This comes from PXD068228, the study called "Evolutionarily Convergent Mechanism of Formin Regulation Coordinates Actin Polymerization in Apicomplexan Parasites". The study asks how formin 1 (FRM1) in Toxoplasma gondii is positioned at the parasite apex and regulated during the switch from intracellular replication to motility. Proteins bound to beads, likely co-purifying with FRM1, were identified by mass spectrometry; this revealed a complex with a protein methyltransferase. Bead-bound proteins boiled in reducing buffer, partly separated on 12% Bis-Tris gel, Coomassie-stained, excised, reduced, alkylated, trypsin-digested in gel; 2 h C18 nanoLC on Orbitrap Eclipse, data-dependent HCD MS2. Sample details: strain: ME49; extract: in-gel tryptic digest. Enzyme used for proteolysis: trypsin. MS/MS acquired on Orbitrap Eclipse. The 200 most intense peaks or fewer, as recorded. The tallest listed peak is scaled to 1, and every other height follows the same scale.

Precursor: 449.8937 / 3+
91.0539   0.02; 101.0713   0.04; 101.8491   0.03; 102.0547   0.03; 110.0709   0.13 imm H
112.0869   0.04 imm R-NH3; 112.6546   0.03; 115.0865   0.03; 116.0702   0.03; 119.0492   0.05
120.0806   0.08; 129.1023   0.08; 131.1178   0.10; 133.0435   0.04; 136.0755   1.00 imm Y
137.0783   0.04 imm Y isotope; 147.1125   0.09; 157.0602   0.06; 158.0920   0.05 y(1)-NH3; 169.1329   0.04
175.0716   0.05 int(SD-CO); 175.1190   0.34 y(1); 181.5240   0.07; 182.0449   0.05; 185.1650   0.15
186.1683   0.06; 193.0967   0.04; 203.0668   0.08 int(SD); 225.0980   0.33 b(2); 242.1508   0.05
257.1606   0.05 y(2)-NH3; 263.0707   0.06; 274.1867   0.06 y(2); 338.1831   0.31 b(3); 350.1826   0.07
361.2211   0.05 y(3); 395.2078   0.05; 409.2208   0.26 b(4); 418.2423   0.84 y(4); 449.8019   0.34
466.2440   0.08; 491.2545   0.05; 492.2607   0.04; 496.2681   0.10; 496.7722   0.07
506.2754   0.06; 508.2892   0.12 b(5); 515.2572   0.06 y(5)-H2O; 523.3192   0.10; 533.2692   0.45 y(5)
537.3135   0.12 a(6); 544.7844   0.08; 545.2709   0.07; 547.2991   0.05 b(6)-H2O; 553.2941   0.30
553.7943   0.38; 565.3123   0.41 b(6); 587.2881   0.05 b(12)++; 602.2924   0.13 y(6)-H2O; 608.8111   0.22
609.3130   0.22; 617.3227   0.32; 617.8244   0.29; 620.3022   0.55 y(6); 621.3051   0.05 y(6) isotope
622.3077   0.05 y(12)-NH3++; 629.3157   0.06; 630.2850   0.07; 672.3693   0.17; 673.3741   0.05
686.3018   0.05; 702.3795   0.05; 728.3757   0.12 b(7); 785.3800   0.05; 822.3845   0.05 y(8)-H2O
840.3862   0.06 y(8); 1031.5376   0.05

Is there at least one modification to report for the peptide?
No modifications to list.

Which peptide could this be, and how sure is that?
SHLAVGYSDGSVR
Match confidence: 0.99
Other candidates: none

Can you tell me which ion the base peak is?
For m/z 136.0755, the assignment is imm Y: the immonium ion of tyrosine.

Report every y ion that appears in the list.
y1, y2, y3, y4, y5, y6 and y8.

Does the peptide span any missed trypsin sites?
The peptide contains none.